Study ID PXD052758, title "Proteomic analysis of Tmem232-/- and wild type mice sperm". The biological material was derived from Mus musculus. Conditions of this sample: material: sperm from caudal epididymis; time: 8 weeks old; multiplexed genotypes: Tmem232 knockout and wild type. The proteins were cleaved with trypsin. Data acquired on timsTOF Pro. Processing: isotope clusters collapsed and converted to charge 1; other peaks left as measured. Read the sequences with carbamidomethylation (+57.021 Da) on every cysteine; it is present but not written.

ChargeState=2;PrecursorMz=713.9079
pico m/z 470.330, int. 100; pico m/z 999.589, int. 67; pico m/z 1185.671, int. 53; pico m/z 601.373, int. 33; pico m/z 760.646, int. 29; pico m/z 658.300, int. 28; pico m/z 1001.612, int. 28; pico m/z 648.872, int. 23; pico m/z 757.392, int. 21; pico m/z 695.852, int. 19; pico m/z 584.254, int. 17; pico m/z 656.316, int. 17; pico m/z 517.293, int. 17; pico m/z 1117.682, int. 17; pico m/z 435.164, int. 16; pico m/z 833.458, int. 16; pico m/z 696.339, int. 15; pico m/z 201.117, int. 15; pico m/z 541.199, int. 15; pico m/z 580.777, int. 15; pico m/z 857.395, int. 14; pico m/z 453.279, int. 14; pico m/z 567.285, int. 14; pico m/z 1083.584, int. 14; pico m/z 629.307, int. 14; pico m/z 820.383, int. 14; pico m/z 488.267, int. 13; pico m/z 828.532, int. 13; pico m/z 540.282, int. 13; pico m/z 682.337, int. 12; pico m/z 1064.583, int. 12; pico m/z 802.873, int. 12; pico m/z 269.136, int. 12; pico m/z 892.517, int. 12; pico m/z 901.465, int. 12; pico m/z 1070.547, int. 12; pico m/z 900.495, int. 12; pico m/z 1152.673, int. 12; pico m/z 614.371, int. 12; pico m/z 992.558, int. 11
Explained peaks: y4 470.330, y5 601.373, y9 999.589, y10 1185.671, b6-NH3 696.339
Top candidate: LQWGDILMPLLK, 0.90
PTMs: none; Elemental formula: C68H111N15O16S; Monoisotopic mass: 1425.8054 Da; Precursor mass error: -2.9 ppm; Explained intensity: 33%; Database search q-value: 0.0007; Observed mass: 1425.801 Da; Residues whose order the peaks leave open: L1-Q2, G4-L7, P9-K12